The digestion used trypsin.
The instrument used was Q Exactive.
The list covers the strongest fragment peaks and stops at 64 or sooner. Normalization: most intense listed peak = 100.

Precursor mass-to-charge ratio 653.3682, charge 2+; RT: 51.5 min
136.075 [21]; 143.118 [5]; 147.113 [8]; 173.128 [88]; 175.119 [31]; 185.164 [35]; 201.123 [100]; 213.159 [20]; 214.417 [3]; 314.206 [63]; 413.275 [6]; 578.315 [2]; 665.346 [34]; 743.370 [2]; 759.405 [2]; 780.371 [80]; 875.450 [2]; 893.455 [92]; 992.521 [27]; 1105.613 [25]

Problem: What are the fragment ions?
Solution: {"147.113": "y1 +K", "578.315": "y6", "665.346": "y7 +S", "780.371": "y8 +N[+0.9840]", "893.455": "y9 +I", "992.521": "y10 +V", "1105.613": "y11 +L", "201.123": "b2 +TV", "314.206": "b3 +L", "413.275": "b4 +V", "875.450": "y9-H2O", "173.128": "a2", "185.164": "internal-VL-CO", "213.159": "internal-VL"}

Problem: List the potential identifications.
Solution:
- TVLVIN[+0.9840]SGSSSIK	almost certain

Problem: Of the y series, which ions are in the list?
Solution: y1, y6, y7, y8, y9, y10 and y11.

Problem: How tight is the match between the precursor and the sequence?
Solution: Calculation gives m/z 653.3666, hence an error of +2.4 ppm.